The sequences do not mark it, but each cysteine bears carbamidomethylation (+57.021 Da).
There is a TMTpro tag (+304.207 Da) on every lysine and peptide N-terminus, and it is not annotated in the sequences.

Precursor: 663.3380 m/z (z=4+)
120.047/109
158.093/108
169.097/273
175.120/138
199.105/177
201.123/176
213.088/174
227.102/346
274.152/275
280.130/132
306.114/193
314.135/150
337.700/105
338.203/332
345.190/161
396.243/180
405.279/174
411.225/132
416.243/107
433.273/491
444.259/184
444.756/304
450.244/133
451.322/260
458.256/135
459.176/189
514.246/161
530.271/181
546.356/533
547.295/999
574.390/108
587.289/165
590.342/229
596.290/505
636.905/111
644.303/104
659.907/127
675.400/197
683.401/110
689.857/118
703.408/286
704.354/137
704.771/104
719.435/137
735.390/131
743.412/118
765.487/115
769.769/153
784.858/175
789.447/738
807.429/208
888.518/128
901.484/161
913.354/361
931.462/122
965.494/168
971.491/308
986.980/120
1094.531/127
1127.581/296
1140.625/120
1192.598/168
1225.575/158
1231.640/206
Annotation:
158.093 y1-NH3
169.097 int. PA
175.120 y1
213.088 int. DP
227.102 int. PE
274.152 y5++
306.114 int. SAM(ox)
314.135 int. PES
405.279 a1
433.273 b1
450.244 y4
459.176 int. DDLD
530.271 y5-NH3
546.356 b2
547.295 y5
587.289 y11-H2O++
596.290 y11++
675.400 b3
789.447 b4
807.429 y7
888.518 b5
901.484 y9-CH4SO
931.462 y17++
965.494 y9
1094.531 y10
1127.581 y11-CH4SO
1231.640 b8
What it could be:
1) QLENVLDDLDPESAM(ox)LPAGFR (0.99)
Formula: C109[13C]7H185N27[15N]2O39S; Theoretical neutral mass: 2649.3281 Da; Explained intensity: 55%; Protein match: Tropomodulin-2 (TMOD2, Q9NZR1); Position in protein: 31-51; Taxon: Homo sapiens; Measured neutral mass: 2649.323 Da; Order not shown by the fragments: L6-D8, L9-D10, S13-A14, M15-L16, A18-F20

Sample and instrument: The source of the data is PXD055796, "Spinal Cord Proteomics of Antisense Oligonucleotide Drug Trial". Sample origin: Homo sapiens. Urea lysis, LysC/trypsin digestion, HLB desalting, TMT labelling with a pooled internal standard per batch, high-pH reversed-phase offline fractionation, nano C18 180-min gradient, data-dependent HCD MS/MS on Orbitrap Astral. Enzyme: trypsin. Spectra were acquired by HCD fragmentation; the instrument was Orbitrap Astral.